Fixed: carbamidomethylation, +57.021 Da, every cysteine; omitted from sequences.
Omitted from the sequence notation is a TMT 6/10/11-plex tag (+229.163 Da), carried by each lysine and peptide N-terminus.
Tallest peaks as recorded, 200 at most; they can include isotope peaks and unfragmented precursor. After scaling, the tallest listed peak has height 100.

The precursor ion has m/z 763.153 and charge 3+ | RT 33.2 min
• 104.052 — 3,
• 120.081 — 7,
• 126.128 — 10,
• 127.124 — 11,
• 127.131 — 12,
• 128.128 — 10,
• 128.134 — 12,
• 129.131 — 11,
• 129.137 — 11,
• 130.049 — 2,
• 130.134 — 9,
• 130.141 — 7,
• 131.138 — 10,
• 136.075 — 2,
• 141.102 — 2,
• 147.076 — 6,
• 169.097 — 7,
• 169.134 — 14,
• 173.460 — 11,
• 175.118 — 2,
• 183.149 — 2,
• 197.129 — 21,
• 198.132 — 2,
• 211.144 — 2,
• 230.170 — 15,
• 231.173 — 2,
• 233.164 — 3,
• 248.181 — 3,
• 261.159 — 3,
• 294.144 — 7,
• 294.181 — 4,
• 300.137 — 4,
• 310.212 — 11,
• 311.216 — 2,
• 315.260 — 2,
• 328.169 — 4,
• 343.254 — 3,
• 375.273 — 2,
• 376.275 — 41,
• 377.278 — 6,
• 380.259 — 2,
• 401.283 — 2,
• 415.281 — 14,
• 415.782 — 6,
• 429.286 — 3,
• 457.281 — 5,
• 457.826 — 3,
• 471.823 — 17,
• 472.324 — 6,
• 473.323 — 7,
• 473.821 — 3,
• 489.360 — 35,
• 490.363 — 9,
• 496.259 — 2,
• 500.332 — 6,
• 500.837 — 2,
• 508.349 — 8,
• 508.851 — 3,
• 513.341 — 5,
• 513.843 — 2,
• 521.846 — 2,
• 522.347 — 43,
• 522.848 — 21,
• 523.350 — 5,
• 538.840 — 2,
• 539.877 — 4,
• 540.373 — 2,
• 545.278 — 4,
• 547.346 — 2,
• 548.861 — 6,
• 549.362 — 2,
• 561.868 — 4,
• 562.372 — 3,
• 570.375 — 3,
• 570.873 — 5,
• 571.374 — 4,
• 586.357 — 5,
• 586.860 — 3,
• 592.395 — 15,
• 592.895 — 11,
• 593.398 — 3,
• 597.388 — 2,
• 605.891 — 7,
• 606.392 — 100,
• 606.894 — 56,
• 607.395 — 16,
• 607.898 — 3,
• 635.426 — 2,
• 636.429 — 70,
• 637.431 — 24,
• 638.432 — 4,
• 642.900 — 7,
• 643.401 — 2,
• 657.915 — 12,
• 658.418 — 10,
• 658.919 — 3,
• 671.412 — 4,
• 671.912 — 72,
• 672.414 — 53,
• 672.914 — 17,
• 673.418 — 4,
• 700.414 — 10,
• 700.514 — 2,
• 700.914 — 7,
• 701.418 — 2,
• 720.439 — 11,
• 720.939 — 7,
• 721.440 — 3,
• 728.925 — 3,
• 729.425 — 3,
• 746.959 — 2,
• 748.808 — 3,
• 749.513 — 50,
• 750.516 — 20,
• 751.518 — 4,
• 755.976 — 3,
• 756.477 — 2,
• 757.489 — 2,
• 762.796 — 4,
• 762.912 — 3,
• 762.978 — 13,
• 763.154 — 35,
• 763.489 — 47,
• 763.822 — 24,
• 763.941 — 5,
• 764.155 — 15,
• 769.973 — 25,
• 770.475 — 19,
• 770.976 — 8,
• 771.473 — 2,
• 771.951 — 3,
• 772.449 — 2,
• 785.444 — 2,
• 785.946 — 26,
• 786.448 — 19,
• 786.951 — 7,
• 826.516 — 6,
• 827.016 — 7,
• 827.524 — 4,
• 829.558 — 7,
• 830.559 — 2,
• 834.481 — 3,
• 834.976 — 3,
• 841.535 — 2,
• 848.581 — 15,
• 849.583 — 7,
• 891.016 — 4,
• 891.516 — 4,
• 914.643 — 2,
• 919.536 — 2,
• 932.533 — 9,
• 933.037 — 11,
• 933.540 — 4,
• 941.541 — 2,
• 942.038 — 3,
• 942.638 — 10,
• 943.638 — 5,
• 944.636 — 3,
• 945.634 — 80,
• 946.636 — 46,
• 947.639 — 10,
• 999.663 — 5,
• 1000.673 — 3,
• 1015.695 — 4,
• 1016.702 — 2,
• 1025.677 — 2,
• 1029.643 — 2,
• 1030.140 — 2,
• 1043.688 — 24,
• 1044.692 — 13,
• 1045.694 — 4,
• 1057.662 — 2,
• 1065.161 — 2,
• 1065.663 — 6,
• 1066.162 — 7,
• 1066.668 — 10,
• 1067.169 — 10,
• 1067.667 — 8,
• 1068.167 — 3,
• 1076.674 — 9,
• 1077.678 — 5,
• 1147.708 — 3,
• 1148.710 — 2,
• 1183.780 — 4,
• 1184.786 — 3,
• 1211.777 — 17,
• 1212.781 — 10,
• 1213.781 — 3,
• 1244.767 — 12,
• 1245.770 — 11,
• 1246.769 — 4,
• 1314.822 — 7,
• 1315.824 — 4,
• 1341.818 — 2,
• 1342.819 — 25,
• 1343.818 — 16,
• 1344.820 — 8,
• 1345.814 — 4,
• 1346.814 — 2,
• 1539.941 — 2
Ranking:
1) LKELTPAMPVIFIK - 99%
Modified residues: only the fixed ones
Monoisotopic mass: 2286.4358 Da
Backbone bonds with an ion: 13 of 13
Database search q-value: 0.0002
Source protein: Dynein axonemal heavy chain 17 (DNAH17, Q9UFH2)
Taxon: Homo sapiens
Precursor neutral mass: 2286.437 Da
Order not shown by the fragments: none
Explained peaks:
m/z 104.052: imm. M
m/z 120.081: imm. F
m/z 126.128: reporter ion
m/z 127.124: reporter ion
m/z 127.131: reporter ion
m/z 128.128: reporter ion
m/z 128.134: reporter ion
m/z 129.131: reporter ion
m/z 129.137: reporter ion
m/z 130.134: reporter ion
m/z 130.141: reporter ion
m/z 131.138: reporter ion
m/z 141.102: PA-CO internal
m/z 169.097: PA internal
m/z 169.134: PV-CO internal
m/z 197.129: PV internal
m/z 198.132: PV internal 13C
m/z 230.170: intact tag
m/z 231.173: intact tag 13C
m/z 233.164: IF-CO internal
m/z 261.159: IF internal
m/z 300.137: PAM internal
m/z 310.212: PVI internal
m/z 311.216: PVI internal 13C
m/z 315.260: a1
m/z 328.169: MPV internal
m/z 343.254: b1
m/z 376.275: y1
m/z 377.278: y1 13C
m/z 415.281: b3++
m/z 415.782: b3++ 13C
m/z 457.281: PVIF internal
m/z 471.823: b4++
m/z 472.324: b4++ 13C
m/z 473.323: y6++
m/z 473.821: y6++ 13C
m/z 489.360: y2
m/z 490.363: y2 13C
m/z 496.259: PAMPV internal
m/z 513.341: b5-H2O++
m/z 513.843: b5-H2O++ 13C
m/z 522.347: b5++
m/z 522.848: b5++ 13C
m/z 523.350: b5++ 13C2
m/z 538.840: y7++
m/z 561.868: b6-H2O++
m/z 562.372: b6-H2O++ 13C
m/z 570.873: b6++
m/z 571.374: b6++ 13C
m/z 597.388: b7-H2O++
m/z 606.392: b7++
m/z 606.894: b7++ 13C
m/z 607.395: b7++ 13C2
m/z 607.898: b7++ 13C3
m/z 636.429: y3
m/z 637.431: y3 13C
m/z 638.432: y3 13C2
m/z 671.912: b8++
m/z 672.414: b8++ 13C
m/z 672.914: b8++ 13C2
m/z 673.418: b8++ 13C3
m/z 700.514: b2
m/z 720.439: b9++
m/z 720.939: b9++ 13C
m/z 721.440: b9++ 13C2
m/z 749.513: y4
m/z 750.516: y4 13C
m/z 751.518: y4 13C2
m/z 763.154: prec+++
m/z 763.489: prec+++ 13C
m/z 763.822: prec+++ 13C2
m/z 764.155: prec+++ 13C3
m/z 769.973: b10++
m/z 770.475: b10++ 13C
m/z 770.976: b10++ 13C2
m/z 771.473: b10++ 13C3
m/z 826.516: b11++
m/z 827.016: b11++ 13C
m/z 827.524: b11++ 13C2
m/z 829.558: b3
m/z 830.559: b3 13C
m/z 848.581: y5
m/z 849.583: y5 13C
m/z 914.643: a4
m/z 942.638: b4
m/z 943.638: b4 13C
m/z 944.636: b4 13C2
m/z 945.634: y6
m/z 946.636: y6 13C
m/z 947.639: y6 13C2
m/z 1015.695: a5
m/z 1016.702: a5 13C
m/z 1025.677: b5-H2O
m/z 1043.688: b5
m/z 1044.692: b5 13C
m/z 1045.694: b5 13C2
m/z 1076.674: y7
m/z 1077.678: y7 13C
m/z 1147.708: y8
m/z 1148.710: y8 13C
m/z 1183.780: a7
m/z 1184.786: a7 13C
m/z 1211.777: b7
m/z 1212.781: b7 13C
m/z 1213.781: b7 13C2
m/z 1244.767: y9
m/z 1245.770: y9 13C
m/z 1246.769: y9 13C2
m/z 1314.822: a8
m/z 1315.824: a8 13C
m/z 1342.819: b8
m/z 1343.818: b8 13C
m/z 1344.820: b8 13C2
m/z 1345.814: b8 13C3

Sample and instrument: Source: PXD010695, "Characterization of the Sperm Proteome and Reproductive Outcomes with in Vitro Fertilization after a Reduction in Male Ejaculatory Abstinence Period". This sample is of Homo sapiens origin. Recorded for this sample: material: sperm from semen; clinical group: normal. Digestion enzyme: trypsin. Fragmentation: HCD; instrument: Orbitrap Fusion.